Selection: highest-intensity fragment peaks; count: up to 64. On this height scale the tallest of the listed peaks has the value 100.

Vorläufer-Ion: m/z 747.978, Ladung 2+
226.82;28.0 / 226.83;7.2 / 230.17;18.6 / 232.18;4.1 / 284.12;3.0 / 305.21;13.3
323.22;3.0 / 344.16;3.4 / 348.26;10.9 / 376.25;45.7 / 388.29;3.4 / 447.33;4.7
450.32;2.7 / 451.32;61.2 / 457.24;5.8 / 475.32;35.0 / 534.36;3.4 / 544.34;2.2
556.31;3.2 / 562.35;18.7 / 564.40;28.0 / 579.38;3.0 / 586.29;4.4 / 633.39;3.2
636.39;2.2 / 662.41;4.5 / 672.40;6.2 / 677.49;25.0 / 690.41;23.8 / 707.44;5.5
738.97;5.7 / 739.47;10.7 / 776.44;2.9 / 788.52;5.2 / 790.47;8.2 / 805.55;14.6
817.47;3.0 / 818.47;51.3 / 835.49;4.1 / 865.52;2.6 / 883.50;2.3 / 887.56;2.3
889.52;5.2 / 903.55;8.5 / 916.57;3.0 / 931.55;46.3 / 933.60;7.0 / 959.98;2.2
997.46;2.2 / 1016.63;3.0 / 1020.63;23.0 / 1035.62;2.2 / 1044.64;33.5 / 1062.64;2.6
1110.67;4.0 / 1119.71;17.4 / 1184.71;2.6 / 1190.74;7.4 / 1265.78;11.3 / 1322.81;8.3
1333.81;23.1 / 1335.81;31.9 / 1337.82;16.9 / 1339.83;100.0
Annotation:
305.21  cleaved tag
344.16  SQQ internal
348.26  a1
376.25  b1
447.33  a2
451.32  y1
457.24  SQQL internal
475.32  b2
534.36  a3
544.34  b3-18
562.35  b3
564.40  y2
662.41  a4
672.40  b4-18
677.49  y3
690.41  b4
738.97  precursor-18^2
739.47  precursor-17^2
788.52  y4-17
790.47  a5
805.55  y4
818.47  b5
903.55  a6
916.57  y5-17
931.55  b6
933.60  y5
1016.63  a7
1020.63  y6
1044.64  b7
1119.71  y7
Match: [TMTpro]-AVSQQLIK[TMTpro] (prob. 99%)
Molecular formula: C55[13C]14H121N13[15N]4O18
Monoisotopic mass: 1493.9427 Da
Backbone bonds with an ion: 7 of 7
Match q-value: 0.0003
Measured neutral mass: 1493.941 Da
Order taken from the database: none

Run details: enzyme=trypsin. The spectra were recorded on Orbitrap Fusion Lumos.